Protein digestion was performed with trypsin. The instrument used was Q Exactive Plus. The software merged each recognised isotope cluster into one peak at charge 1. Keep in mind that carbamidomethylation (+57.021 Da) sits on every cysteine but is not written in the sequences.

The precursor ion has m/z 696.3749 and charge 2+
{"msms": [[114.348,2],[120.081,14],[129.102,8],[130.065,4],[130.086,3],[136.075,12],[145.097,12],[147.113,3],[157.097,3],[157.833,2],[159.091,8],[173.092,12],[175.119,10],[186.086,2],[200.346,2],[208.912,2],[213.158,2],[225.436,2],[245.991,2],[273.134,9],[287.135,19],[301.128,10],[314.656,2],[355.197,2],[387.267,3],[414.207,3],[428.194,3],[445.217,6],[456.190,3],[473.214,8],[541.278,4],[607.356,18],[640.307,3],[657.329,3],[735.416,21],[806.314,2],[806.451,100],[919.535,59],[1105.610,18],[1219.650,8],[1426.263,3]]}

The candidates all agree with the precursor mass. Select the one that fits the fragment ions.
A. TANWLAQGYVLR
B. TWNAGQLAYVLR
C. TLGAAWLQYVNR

Answer: A, TANWLAQGYVLR. Ion types: b and y; matched: 12 for A, 4 for B and 1 for C.

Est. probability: 99%
Peak identities: 136.075 -> imm. Y; 145.097 -> a2; 159.091 -> imm. W; 173.092 -> b2; 175.119 -> y1; 186.086 -> AN internal; 213.158 -> VL internal; 273.134 -> NW-CO internal; 287.135 -> b3; 301.128 -> NW internal; 387.267 -> y3; 445.217 -> a4; 456.190 -> b4-NH3; 473.214 -> b4; 607.356 -> y5; 640.307 -> b6-NH3; 657.329 -> b6; 735.416 -> y6; 806.451 -> y7; 919.535 -> y8; 1105.610 -> y9; 1219.650 -> y10